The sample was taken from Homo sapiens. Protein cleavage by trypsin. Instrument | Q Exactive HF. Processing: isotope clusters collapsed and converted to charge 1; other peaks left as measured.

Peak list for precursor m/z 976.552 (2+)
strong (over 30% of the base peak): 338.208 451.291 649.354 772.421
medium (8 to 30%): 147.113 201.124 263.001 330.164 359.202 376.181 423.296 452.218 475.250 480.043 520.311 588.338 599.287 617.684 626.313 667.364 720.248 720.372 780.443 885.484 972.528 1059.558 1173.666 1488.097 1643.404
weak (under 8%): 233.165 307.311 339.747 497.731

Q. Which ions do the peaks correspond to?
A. 147.11 -> y1+; 201.12 -> internal IS; 330.16 -> internal ISE; 338.21 -> b3+; 376.18 -> y3+; 423.30 -> a4+; 451.29 -> b4+; 475.25 -> y4+; 520.31 -> b5-H2O+; 588.34 -> y5+; 626.31 -> internal PSIVND; 649.35 -> b6-H2O+; 667.36 -> b6+; 772.42 -> y7+; 780.44 -> b7+; 972.53 -> y9+; 1059.56 -> y10+

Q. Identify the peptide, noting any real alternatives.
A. (pyro)-QIIISEIISSLPSIVNDK, 99%